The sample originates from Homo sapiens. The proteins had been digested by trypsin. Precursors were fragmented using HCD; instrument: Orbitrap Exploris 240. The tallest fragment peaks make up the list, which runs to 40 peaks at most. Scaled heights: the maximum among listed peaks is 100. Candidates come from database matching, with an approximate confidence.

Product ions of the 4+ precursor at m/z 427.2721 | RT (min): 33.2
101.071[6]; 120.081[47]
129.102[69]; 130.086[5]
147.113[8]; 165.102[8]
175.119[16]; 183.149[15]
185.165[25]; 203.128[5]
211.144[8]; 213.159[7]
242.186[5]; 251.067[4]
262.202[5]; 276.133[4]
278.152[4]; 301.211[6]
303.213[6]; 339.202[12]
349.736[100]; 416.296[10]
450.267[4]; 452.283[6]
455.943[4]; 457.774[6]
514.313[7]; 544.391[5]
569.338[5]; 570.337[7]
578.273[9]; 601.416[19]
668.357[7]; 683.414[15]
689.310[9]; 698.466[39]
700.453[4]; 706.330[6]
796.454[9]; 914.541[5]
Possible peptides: {"VLKPIQLTDPGKIKR": "secure, 99%"}
Molecular formula: C78H140N22O20; Calculated monoisotopic mass: 1705.0614 Da; Error: -1.2 ppm; Share of listed intensity explained: 59%; Neutral mass: 1705.059 Da; Order taken from the database: V1-L2, P4-Q6, T8-D9
Peak annotations:
m/z 101.07: Q immonium
m/z 175.12: y1
m/z 185.17: a2
m/z 211.14: b4-NH3++
m/z 213.16: b2
m/z 242.19: int(LK)
m/z 301.21: y5++
m/z 303.21: y2
m/z 339.20: int(PIQ)
m/z 349.74: y6++
m/z 416.30: y3
m/z 452.28: int(PIQL)
m/z 455.94: y12+++
m/z 457.77: y8++
m/z 514.31: y9++
m/z 544.39: y4
m/z 569.34: y10-H2O++
m/z 601.42: y5
m/z 668.36: int(PIQLTD)
m/z 683.41: y12++
m/z 698.47: y6
m/z 914.54: y8